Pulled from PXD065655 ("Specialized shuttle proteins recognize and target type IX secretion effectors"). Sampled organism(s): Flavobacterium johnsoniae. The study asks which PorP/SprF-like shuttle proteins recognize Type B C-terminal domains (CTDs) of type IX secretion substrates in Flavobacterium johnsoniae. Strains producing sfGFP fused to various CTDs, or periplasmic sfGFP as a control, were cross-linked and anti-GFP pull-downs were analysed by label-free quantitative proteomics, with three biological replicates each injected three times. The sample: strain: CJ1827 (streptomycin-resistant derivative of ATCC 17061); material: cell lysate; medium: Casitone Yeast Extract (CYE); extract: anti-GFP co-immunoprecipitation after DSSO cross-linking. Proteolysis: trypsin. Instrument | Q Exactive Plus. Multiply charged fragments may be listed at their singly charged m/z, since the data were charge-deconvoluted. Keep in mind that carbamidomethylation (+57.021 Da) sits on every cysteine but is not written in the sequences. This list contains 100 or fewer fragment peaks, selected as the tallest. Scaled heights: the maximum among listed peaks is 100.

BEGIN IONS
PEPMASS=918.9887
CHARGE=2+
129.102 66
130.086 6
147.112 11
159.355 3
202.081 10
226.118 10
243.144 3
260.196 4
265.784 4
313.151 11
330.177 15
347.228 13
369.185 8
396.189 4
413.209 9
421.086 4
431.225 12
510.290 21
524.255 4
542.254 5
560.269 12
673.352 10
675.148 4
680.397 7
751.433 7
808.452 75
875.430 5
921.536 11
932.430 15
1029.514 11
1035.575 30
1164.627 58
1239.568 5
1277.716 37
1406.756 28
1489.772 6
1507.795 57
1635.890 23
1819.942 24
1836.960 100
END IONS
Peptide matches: {"SNKTEIENIGAGIYSLK": "99%"}
PTMs: none
Chemical formula: C80H133N21O28
Monoisotopic mass: 1835.9629 Da
Precursor mass error: -0.0 ppm
Share of listed intensity explained: 88%
Source protein: Tetratricopeptide repeat protein (SAMN05444388_109159, A0A1M5S7X6)
Location: 546-562
Precursor neutral mass: 1835.963 Da
Stretches of unproven order: S1-N2, G12-I13
Interpreted peaks:
y1-H2O+: 129.102
y1-NH3+: 130.086
y1+: 147.112
b2+: 202.081
int. NK: 243.144
y2+: 260.196
b3-NH3+: 313.151
b3+: 330.177
y3+: 347.228
b4-H2O+: 413.209
b4+: 431.225
y4+: 510.290
b5-H2O+: 542.254
b5+: 560.269
b6+: 673.352
y6+: 680.397
y7+: 751.433
y8+: 808.452
y9+: 921.536
b9+: 1029.514
y10+: 1035.575
y11+: 1164.627
y12+: 1277.716
y13+: 1406.756
y14-H2O+: 1489.772
y14+: 1507.795
y15+: 1635.890
precursor+: 1836.960